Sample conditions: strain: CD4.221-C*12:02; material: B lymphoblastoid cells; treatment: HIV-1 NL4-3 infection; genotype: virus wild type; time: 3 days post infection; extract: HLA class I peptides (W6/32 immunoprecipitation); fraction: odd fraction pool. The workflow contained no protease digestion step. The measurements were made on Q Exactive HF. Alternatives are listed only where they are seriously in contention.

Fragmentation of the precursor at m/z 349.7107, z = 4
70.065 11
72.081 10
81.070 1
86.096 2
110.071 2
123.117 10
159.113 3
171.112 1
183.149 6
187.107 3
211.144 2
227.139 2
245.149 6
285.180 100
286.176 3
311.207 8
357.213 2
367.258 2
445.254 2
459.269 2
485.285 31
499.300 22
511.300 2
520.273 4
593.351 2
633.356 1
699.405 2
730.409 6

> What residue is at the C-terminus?
Histidine (H)

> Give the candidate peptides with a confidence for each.
#1 SVVAVPLPLHRAH 0.99

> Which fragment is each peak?
  70.065 P immonium
  72.081 V immonium
  86.096 L/I immonium
  110.071 H immonium
  159.113 a2
  187.107 b2
  286.176 b3
  357.213 b4
  520.273 y4
  633.356 y5
  730.409 y6

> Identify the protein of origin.
Alpha-2-HS-glycoprotein (AHSG, P12763, Bos taurus), residues 296 to 308.

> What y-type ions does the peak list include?
y4, y5 and y6.

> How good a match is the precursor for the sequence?
Taking 349.7109 as the calculated m/z, the error equals -0.7 ppm.

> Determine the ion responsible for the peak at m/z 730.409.
m/z 730.409 is due to y6, that is, the last 6 residues (PLHRAH), charge 1+.